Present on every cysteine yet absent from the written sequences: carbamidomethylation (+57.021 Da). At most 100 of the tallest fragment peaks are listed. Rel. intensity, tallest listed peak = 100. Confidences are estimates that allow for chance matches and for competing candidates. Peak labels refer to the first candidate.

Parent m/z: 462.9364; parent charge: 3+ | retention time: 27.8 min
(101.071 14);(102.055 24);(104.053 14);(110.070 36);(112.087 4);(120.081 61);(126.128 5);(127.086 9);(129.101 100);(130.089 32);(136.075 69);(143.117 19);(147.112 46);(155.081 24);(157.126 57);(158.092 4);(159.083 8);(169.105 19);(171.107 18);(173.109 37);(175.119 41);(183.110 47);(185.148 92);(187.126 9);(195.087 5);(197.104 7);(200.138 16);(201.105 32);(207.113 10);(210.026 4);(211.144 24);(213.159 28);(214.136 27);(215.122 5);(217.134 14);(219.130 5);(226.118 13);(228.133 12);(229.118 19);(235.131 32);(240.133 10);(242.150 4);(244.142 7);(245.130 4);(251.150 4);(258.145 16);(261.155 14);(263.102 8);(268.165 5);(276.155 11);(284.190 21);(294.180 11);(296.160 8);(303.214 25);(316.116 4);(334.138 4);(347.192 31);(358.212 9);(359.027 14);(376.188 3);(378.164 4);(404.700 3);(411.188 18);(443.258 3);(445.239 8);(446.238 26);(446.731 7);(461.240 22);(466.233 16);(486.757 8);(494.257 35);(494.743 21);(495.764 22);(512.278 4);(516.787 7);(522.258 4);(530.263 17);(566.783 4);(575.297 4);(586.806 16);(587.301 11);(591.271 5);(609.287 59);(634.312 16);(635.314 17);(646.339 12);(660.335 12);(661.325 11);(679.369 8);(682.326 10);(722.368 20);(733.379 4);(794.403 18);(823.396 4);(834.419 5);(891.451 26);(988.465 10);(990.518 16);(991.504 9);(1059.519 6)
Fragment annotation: y1 = 175.119, y2 = 303.214, y5 = 634.312, y6 = 733.379, y8 = 891.451, y9 = 990.518, y9^2+ = 495.764, y1-NH3 = 158.092, y9-H2O^2+ = 486.757, immonium R-NH3 = 112.087
ID: IAVIVGTVTDDKR, strong
PTMs: none; Chemical formula: C60H107N17O20; Precursor error: -0.3 ppm; Matched intensity: 9%; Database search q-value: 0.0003; Measured neutral mass: 1385.787 Da

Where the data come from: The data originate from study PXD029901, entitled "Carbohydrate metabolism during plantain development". The sample is from Musa AAB Group. Experimental condition: material: fruit pulp; extract: phenol extraction, ammonium acetate precipitation, tryptic digest. The protease used was trypsin. MS used: Q Exactive.